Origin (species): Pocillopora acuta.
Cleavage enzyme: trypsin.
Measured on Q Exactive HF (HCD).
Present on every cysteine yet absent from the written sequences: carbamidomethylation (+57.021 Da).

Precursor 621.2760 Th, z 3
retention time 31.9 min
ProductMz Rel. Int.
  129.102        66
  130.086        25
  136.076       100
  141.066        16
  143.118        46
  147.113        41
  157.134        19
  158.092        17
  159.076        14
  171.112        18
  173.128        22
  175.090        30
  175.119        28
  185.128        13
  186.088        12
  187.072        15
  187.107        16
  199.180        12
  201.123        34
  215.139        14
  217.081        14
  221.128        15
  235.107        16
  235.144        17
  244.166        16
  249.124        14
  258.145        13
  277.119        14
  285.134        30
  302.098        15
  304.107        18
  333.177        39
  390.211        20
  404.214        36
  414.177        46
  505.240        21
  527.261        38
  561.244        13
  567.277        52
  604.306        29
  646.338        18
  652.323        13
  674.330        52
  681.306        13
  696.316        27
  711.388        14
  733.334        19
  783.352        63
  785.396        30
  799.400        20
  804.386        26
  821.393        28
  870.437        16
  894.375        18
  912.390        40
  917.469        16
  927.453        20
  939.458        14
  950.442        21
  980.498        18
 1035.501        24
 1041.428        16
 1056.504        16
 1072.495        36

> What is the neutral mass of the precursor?
The value is 1860.806 Da, the product of (m/z − 1.00728) and 3.

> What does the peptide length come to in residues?
15 amino acid residues.

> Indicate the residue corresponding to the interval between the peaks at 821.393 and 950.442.
The spacing of 129.049 matches glutamate (E), whose residue mass is 129.043.

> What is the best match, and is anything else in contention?
FHEIFFEESEYAGEK [90%]

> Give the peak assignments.
  147.113 y1
  333.177 y3
  404.214 y4
  567.277 y5
  696.316 y6
  783.352 y7
  912.390 y8
  1041.428 y9
  285.134 b2
  414.177 b3
  527.261 b4
  674.330 b5
  821.393 b6
  950.442 b7
  129.102 y1-H2O
  130.086 y1-NH3
  258.145 y2-H2O
  894.375 y8-H2O
  646.338 a5
  159.076 internal GE-CO
  187.072 internal GE
  217.081 internal ES
  235.107 internal YA
  249.124 internal FE-CO
  277.119 internal FE
  136.076 Imm-Y